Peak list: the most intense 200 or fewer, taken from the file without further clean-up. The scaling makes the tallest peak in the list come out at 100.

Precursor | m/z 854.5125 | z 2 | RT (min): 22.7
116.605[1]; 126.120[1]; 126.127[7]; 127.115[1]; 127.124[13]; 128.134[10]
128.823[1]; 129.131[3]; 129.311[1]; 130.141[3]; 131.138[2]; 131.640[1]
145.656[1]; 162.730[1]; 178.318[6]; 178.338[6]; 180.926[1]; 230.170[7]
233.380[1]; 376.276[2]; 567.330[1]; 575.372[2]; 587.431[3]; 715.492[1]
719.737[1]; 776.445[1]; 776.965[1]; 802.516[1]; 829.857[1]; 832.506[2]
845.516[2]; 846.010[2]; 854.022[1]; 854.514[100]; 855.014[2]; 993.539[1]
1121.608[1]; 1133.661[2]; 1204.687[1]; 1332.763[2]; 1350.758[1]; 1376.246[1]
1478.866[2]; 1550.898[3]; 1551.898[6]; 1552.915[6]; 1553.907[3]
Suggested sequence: (+229.16)-K(+229.16)QSTTEAQK(+229.16)
Probability correct: 99%
Chemical formula: C65[13C]12H133N16[15N]3O23 | Monoisotopic mass: 1707.0135 Da | Matched intensity: 78% | Bond coverage: 6 of 8 | Protein: Nuclear mitotic apparatus protein 1 (NUMA1, Q14980) | Neutral mass: 1707.010 Da | Order not shown by the fragments: T4-E6
Fragment ions: 126.12 reporter, 126.13 reporter, 127.12 reporter, 128.13 reporter, 129.13 reporter, 130.14 reporter, 131.14 reporter, 230.17 cleaved tag, 376.28 y(1), 567.33 b(6)²⁺, 575.37 y(3), 587.43 b(1), 715.49 b(2), 802.52 b(3), 845.52 parent-H2O²⁺, 846.01 parent-H2O²⁺ M+1, 854.51 parent²⁺, 855.01 parent²⁺ M+1, 993.54 y(7), 1121.61 y(8), 1133.66 b(6), 1204.69 b(7), 1332.76 b(8)

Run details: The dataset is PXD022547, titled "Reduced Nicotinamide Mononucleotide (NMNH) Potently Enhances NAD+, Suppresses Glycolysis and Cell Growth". Sample from Homo sapiens. Sample conditions: material: cultured cells. The enzyme used for digestion was trypsin. Fragmentation: HCD; instrument: Orbitrap Fusion Lumos.